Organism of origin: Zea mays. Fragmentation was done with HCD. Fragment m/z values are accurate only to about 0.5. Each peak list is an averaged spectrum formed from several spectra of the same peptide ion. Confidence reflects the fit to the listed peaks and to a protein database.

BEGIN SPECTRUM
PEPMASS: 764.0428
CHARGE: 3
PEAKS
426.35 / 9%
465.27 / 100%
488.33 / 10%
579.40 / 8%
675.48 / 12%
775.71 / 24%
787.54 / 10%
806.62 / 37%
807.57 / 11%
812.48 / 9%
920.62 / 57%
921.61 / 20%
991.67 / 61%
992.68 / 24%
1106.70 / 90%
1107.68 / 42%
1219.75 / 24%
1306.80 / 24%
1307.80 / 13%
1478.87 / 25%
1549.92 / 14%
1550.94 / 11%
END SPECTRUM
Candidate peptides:
- YWDLYAGDSLDADLPGHLLR: high, 90%
Cleavages seen: 8 of 19
Peak annotations:
* 465.27 = b3
* 675.48 = y6-17
* 775.71 = y15(2+)
* 787.54 = y7-18
* 812.48 = b6
* 920.62 = y8
* 921.61 = y8 M+1
* 991.67 = y9
* 992.68 = y9 M+1
* 1106.70 = y10
* 1107.68 = y10 M+1
* 1219.75 = y11
* 1306.80 = y12
* 1307.80 = y12 M+1
* 1478.87 = y14
* 1549.92 = y15
* 1550.94 = y15 M+1